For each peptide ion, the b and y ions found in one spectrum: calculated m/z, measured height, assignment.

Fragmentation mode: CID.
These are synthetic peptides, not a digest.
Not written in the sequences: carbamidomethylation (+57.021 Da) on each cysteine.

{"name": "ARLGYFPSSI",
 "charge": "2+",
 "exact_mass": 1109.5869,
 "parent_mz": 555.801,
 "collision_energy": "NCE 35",
 "mz": [219.134,228.146,306.166,341.230,354.695,398.251,403.219,446.737,490.253,520.282,550.287,561.314,708.383,713.350,770.372,805.436,883.456,892.468,979.500],
 "abundance": [0.090,0.040,0.020,0.020,0.040,0.040,0.770,0.080,0.260,0.080,0.080,0.120,1.000,0.030,0.020,0.020,0.070,0.200,0.110],
 "assignment": ["y_2","b_2","y_3","b_3","b_6 2+","b_4","y_4","b_8 2+","b_9 2+","y_9 2+","y_5","b_5","b_6","y_6","y_7","b_7","y_8","b_8","b_9"]}

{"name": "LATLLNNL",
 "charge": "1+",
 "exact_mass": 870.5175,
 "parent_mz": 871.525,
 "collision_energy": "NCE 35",
 "mz": [286.176,360.188,399.260,473.272,512.344,586.356,626.387,687.404,740.430,758.441],
 "abundance": [0.030,0.060,0.170,0.280,0.410,0.160,0.390,0.400,1.000,0.170],
 "assignment": ["b_3","y_3","b_4","y_4","b_5","y_5","b_6","y_6","b_7","y_7"]}

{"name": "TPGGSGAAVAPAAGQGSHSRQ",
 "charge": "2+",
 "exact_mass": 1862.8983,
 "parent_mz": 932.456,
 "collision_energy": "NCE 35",
 "mz": [390.210,457.204,528.241,548.268,583.787,599.278,614.300,668.839,671.322,698.347,704.358,769.384,776.385,799.381,804.896,833.406,856.402,859.422,866.437,881.933,998.476,1008.511,1095.529,1166.566,1193.591,1265.635,1336.672,1337.644,1407.709,1464.730,1474.703,1665.805],
 "abundance": [0.040,0.020,0.020,0.020,0.040,0.010,0.020,0.030,0.070,0.110,0.020,0.130,0.060,0.030,0.090,0.480,0.160,0.220,0.050,0.170,0.010,0.050,1.000,0.720,0.020,0.210,0.160,0.060,0.030,0.020,0.020,0.010],
 "assignment": ["y_3","b_6","b_7","y_11 2+","y_12 2+","b_8","y_5","y_14 2+","y_6","b_9","y_15 2+","b_10","y_17 2+","y_7","y_18 2+","y_19 2+","y_8","b_20 2+","b_11","y_20 2+","y_10","b_13","y_11","y_12","b_15","y_13","y_14","b_17","y_15","y_16","b_18","y_19"]}

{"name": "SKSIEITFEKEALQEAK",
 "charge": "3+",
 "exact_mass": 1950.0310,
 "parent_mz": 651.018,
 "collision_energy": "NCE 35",
 "mz": [216.134,218.150,458.759,475.251,523.280,545.293,588.335,596.814,659.372,703.880,759.425,768.401,788.415,824.943,867.451,868.459,902.970,916.510,1035.536],
 "abundance": [0.040,0.020,0.020,0.010,0.010,0.010,0.020,0.020,0.030,0.050,0.030,0.050,0.060,0.180,0.060,1.000,0.020,0.030,0.020],
 "assignment": ["b_2","y_2","y_8 2+","y_4","y_9 2+","b_5","y_5","y_10 2+","y_6","y_12 2+","b_7","y_13 2+","y_7","y_14 2+","b_15 2+","y_15 2+","b_16 2+","y_8","b_9"]}

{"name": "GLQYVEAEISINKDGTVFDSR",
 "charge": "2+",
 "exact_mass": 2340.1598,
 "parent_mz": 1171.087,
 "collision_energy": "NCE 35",
 "mz": [462.235,524.246,561.303,623.315,690.346,724.362,726.378,761.383,781.384,790.899,826.418,859.933,890.425,896.411,909.468,940.473,983.002,1003.509,1022.005,1024.506,1040.515,1084.031,1086.034,1090.542,1138.549,1142.576,1203.626,1251.633,1338.665,1451.749,1560.790,1580.792,1617.812,1651.829,1718.859,1780.871,1817.928,1879.940,1964.996],
 "abundance": [0.030,0.030,0.030,0.040,0.030,0.030,0.040,0.060,0.530,0.020,0.030,0.020,0.190,0.210,0.010,0.090,0.030,0.130,0.130,0.140,0.010,0.040,0.060,0.030,1.000,0.100,0.010,0.170,0.640,0.320,0.430,0.210,0.020,0.210,0.010,0.190,0.040,0.060,0.030],
 "assignment": ["b_4","y_4","b_5","y_5","b_6","y_6","y_13 2+","b_7","y_7","y_14 2+","y_15 2+","b_16 2+","b_8","y_8","b_17 2+","y_17 2+","b_18 2+","b_9","y_18 2+","y_9","b_19 2+","b_20 2+","y_19 2+","b_10","y_10","y_20 2+","b_11","y_11","y_12","y_13","b_14","y_14","b_15","y_15","b_16","y_16","b_17","y_17","b_18"]}

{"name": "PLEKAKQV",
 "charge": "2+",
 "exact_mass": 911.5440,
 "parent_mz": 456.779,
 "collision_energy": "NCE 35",
 "mz": [211.144,246.145,334.211,340.187,351.711,374.240,398.240,408.253,445.277,468.282,539.319,573.372,667.414,702.414,795.472,815.499],
 "abundance": [0.260,0.070,0.120,0.160,0.020,0.070,1.000,0.100,0.130,0.080,0.110,0.180,0.300,0.600,0.030,0.130],
 "assignment": ["b_2","y_2","b_6 2+","b_3","y_6 2+","y_3","b_7 2+","y_7 2+","y_4","b_4","b_5","y_5","b_6","y_6","b_7","y_7"]}

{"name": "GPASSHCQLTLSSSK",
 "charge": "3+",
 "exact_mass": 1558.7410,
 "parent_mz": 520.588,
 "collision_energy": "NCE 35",
 "mz": [155.081,226.119,311.674,313.151,321.177,368.216,408.209,413.169,469.711,512.261,537.242,576.777,580.790,622.341,624.306,667.822,703.341,735.425,825.331,938.415,1023.514],
 "abundance": [0.020,0.040,0.020,0.020,0.030,0.010,0.090,0.050,0.140,0.070,0.020,0.020,0.060,0.270,0.170,0.490,1.000,0.070,0.020,0.020,0.010],
 "assignment": ["b_2","b_3","y_6 2+","b_4","y_3","y_7 2+","y_4","b_8 2+","b_9 2+","y_9 2+","b_6","b_11 2+","y_10 2+","y_6","y_11 2+","y_12 2+","y_13 2+","y_7","b_8","b_9","y_9"]}

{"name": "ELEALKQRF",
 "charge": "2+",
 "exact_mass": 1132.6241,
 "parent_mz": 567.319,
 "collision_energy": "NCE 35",
 "mz": [166.086,243.134,322.187,346.216,372.177,381.735,406.729,443.214,446.256,450.246,484.780,502.798,556.298,578.341,691.425,762.462,812.451,891.505],
 "abundance": [0.011,0.089,0.167,0.033,0.122,0.211,0.033,0.100,0.478,0.600,1.000,0.411,0.089,0.733,0.411,0.422,0.056,0.222],
 "assignment": ["y_1","b_2","y_2","y_5 2+","b_3","y_6 2+","b_7 2+","b_4","y_7 2+","y_3","b_8 2+","y_8 2+","b_5","y_4","y_5","y_6","b_7","y_7"]}

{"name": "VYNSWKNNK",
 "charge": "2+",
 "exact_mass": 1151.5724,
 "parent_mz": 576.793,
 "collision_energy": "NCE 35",
 "mz": [261.156,263.139,375.199,388.706,445.728,446.719,464.214,503.294,527.259,650.293,689.373,776.405,890.448,892.431,1006.474],
 "abundance": [0.164,0.364,0.273,0.036,0.746,0.073,0.109,0.200,0.691,0.127,0.236,0.273,1.000,0.036,0.109],
 "assignment": ["y_2","b_2","y_3","y_6 2+","y_7 2+","b_7 2+","b_4","y_4","y_8 2+","b_5","y_5","y_6","y_7","b_7","b_8"]}

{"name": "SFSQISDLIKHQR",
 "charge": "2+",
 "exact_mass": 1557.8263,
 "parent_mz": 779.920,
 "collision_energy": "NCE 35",
 "mz": [303.178,322.140,397.753,440.236,450.198,555.325,560.306,563.282,568.331,619.354,628.835,650.314,662.870,681.415,692.865,736.404,765.341,794.500,878.425,909.526,991.509,996.559,1109.643,1256.663,1324.733,1384.722],
 "abundance": [0.143,0.029,0.029,0.343,0.171,0.057,0.057,0.114,0.286,0.029,0.086,0.086,0.171,0.229,0.057,1.000,0.200,0.200,0.114,0.114,0.114,0.400,0.200,0.057,0.057,0.029],
 "assignment": ["y_2","b_3","y_6 2+","y_3","b_4","y_9 2+","b_10 2+","b_5","y_4","y_10 2+","b_11 2+","b_6","y_11 2+","y_5","b_12 2+","y_12 2+","b_7","y_6","b_8","y_7","b_9","y_8","y_9","b_11","y_11","b_12"]}

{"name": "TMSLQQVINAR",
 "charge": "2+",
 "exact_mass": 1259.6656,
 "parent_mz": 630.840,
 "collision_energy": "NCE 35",
 "mz": [233.095,246.156,320.127,360.199,414.738,433.212,471.280,473.283,514.796,561.270,572.352,580.316,689.329,700.410,788.397,828.469,901.481,941.553,1015.524,1028.585,1086.561],
 "abundance": [0.165,0.124,0.124,0.722,0.371,0.062,0.062,0.897,0.536,0.196,0.464,0.062,0.144,0.701,0.361,0.773,0.309,0.175,0.144,1.000,0.144],
 "assignment": ["b_2","y_2","b_3","y_3","y_7 2+","b_4","y_8 2+","y_4","y_9 2+","b_5","y_5","y_10 2+","b_6","y_6","b_7","y_7","b_8","y_8","b_9","y_9","b_10"]}